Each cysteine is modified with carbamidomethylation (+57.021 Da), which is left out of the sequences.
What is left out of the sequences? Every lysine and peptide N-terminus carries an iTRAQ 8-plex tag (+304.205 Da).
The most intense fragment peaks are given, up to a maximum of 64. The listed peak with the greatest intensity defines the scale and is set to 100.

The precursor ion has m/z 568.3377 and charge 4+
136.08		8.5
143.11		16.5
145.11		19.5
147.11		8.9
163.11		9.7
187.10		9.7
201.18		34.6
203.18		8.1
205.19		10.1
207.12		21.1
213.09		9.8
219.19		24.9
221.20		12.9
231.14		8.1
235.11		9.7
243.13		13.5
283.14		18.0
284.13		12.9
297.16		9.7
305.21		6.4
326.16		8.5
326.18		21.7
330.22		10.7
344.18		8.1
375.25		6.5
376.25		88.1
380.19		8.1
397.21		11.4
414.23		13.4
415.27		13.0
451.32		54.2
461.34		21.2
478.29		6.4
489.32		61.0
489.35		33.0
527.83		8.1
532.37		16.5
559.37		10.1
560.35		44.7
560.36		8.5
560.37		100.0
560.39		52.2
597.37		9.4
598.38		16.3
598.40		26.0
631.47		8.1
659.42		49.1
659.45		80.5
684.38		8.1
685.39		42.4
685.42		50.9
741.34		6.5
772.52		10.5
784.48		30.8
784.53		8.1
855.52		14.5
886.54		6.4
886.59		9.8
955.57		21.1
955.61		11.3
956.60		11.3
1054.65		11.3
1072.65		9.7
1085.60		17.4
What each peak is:
y1 +K 451.32
y2 +F 598.38
y3 +S 685.42
y4 +V 784.48
y5 +A 855.52
y7 +ET 1085.60
b1 +A 376.25
b2 +L 489.32
b3 +A 560.37
b4 +V 659.45
b5 +L 772.52
b9 1072.65
y10-NH3++ 684.38
b8-H2O 955.57
b9-H2O 1054.65
a2 461.34
a3 532.37
internal IE 243.13
internal IET 344.18
Proposed peptide: ALAVLGGSVIETAVSFK (99%)
Formula: C90[13C]14H176N24[15N]2O29
Theoretical neutral mass: 2269.3507 Da
Bond coverage: 12 of 16
Order not fixed by the main ion series: G6-V9, E11-T12

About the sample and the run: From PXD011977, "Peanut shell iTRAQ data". Sample: Arachis hypogaea. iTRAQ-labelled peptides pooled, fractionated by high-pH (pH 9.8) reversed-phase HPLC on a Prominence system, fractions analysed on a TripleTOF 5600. The sample: run type: fraction series; material: shell; extract: high-pH reversed-phase peptide fraction; itraq channels: mixed treatment conditions. Peptides were generated by digestion with trypsin. Note that the instrument was TripleTOF 5600.